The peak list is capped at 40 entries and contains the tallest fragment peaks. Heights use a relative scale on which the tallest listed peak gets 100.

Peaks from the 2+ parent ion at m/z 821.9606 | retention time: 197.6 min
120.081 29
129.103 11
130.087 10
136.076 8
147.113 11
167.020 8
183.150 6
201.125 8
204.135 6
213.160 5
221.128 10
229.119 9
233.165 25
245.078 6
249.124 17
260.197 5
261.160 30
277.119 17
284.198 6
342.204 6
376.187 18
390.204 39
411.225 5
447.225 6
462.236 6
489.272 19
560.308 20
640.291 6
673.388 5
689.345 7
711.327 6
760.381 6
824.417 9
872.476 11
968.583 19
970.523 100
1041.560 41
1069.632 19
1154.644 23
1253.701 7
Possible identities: {"IFEVLAPLAENDAIK": "confident"}
Precursor error: +5.4 ppm
Protein's organism: Homo sapiens
Observed mass: 1641.907 Da
Residues whose order the peaks leave open: I1-F2, P7-L8, N11-A13
Ions assigned:
120.081	immonium F
129.103	y1-H2O
130.087	y1-NH3
147.113	y1
201.125	int EV-CO
213.160	int VL
229.119	int EV
233.165	a2
249.124	int FE-CO
260.197	y2
261.160	b2
277.119	int FE
284.198	int VLA
342.204	int EVL
376.187	int FEV
390.204	b3
411.225	int PLAE
489.272	b4
560.308	y5
640.291	int PLAEND
673.388	b6
689.345	y6
760.381	y7
970.523	y9
1041.560	y10
1154.644	y11

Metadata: Sample source (organism): Homo sapiens. Conditions of this sample: material: colorectal tissue, microdissected cells (FFPE); clinical group: normal mucosa. Precursors were fragmented using HCD.